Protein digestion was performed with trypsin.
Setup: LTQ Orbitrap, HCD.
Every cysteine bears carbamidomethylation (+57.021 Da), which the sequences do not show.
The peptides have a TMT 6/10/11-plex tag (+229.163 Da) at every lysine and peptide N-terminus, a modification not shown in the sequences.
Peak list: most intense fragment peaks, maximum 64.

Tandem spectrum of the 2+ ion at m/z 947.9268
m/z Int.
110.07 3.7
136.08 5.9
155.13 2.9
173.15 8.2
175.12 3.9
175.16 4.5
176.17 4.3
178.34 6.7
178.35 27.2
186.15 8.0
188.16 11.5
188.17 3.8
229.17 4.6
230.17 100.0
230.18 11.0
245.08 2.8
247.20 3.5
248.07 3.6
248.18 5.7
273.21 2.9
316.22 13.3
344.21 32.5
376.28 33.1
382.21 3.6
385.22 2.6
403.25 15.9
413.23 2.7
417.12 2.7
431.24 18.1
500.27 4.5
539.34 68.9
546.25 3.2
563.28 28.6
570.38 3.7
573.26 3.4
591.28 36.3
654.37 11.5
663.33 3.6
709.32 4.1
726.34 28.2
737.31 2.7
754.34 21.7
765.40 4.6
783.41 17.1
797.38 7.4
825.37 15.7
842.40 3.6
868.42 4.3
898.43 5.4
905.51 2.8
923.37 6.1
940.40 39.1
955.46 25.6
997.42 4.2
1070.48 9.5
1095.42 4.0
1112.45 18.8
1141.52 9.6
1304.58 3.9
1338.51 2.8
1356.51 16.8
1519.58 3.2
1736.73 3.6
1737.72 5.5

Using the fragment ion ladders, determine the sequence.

Neutral mass 1893.839 Da (precursor m/z 947.9268, 2+).

y series, read from the C-terminus, beginning at water plus a proton (19.018):
y1 376.28: +357.26 = K(+229.16)
y2 539.34: +163.06 = Y
y3 654.37: +115.03 = D
y4 783.41: +129.04 = E
y5 898.43: +115.02 = D
y6 955.46: +57.03 = G
y7 1070.48: +115.02 = D
y8 1141.52: +71.04 = A
y9 1304.58: +163.06 = Y
The last y ion falls 590.27 short of MH+, which corresponds to an unread stretch

Series: b; read from: N-terminus; start: a proton (1.007):
b1 344.21: +343.20 = N with the terminal +229.16
b2 431.24: +87.03 = S
b3 591.28: +160.04 = C(+57.02)
b4 754.34: +163.06 = Y
b5 825.37: +71.03 = A
b6 940.40: +115.03 = D
b7 997.42: +57.02 = G
b8 1112.45: +115.03 = D
b10 1356.51: +244.06 = possibly D + E (order not shown)
b11 1519.58: +163.07 = Y
Spacing between the final b ion and MH+ minus water: 357.26 = K(+229.16)

matched_peptide = NSCYADGDEDYK; calculated_mass = 1893.846 Da.

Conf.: 99%
What each peak is:
| m/z | ion |
|---|---|
| 136.08 | imm. Y |
| 230.17 | whole tag |
| 245.08 | internal-DE |
| 248.07 | internal-SC |
| 316.22 | a1+ |
| 344.21 | b1+ |
| 376.28 | y1+ |
| 403.25 | a2+ |
| 413.23 | b2-H2O+ |
| 417.12 | internal-DGDE |
| 431.24 | b2+ |
| 539.34 | y2+ |
| 563.28 | a3+ |
| 573.26 | b3-H2O+ |
| 591.28 | b3+ |
| 654.37 | y3+ |
| 726.34 | a4+ |
| 737.31 | b4-NH3+ |
| 754.34 | b4+ |
| 765.40 | y4-H2O+ |
| 783.41 | y4+ |
| 797.38 | a5+ |
| 825.37 | b5+ |
| 898.43 | y5+ |
| 923.37 | b6-NH3+ |
| 940.40 | b6+ |
| 955.46 | y6+ |
| 997.42 | b7+ |
| 1070.48 | y7+ |
| 1095.42 | b8-NH3+ |
| 1112.45 | b8+ |
| 1141.52 | y8+ |
| 1304.58 | y9+ |
| 1338.51 | b10-H2O+ |
| 1356.51 | b10+ |
| 1519.58 | b11+ |